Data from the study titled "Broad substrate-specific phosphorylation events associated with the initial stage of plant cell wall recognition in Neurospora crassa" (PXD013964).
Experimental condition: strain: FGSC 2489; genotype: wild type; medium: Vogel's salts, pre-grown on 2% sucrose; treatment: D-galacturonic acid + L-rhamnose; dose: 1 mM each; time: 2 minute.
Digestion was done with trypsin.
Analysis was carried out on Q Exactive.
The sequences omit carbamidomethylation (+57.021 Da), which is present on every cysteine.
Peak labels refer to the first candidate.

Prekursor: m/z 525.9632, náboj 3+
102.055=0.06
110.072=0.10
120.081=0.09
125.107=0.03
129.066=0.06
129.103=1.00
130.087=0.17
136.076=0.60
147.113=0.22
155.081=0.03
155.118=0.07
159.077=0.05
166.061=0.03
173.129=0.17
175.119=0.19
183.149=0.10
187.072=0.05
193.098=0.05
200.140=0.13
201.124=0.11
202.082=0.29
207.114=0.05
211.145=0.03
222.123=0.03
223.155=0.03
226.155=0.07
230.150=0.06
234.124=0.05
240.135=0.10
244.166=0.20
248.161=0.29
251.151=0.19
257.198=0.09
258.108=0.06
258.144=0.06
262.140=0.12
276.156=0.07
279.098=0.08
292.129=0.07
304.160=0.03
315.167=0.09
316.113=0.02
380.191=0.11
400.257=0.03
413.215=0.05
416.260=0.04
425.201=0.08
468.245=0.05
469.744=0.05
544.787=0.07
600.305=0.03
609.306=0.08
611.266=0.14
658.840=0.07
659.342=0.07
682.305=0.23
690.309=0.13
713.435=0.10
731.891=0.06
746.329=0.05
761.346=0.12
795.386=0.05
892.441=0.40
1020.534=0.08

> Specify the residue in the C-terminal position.
K, lysine.

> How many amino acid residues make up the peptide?
Residues: 14.

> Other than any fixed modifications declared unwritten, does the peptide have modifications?
No modification to report.

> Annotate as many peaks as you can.
147.113 -> y1, 262.140 -> y2, 425.201 -> y3, 611.266 -> y5, 682.305 -> y6, 795.386 -> y7, 892.441 -> y8, 1020.534 -> y9, 731.891 -> y13++, 201.124 -> b2, 315.167 -> b3, 129.103 -> y1-H2O, 130.087 -> y1-NH3, 173.129 -> a2, 258.108 -> int. AGE, 468.245 -> int. PLAGE, 102.055 -> imm. E, 136.076 -> imm. Y

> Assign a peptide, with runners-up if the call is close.
LSNIKKPLAGEYDK (99%)

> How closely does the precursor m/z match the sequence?
Computed m/z 525.9629, giving +0.6 ppm error.

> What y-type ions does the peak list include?
y1, y2, y3, y5, y6, y7, y8, y9 and y13.

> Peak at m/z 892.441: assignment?
m/z 892.441 corresponds to y8, i.e. the last 8 residues (PLAGEYDK), charge 1+.

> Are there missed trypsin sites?
1, on the C-terminal side of K5.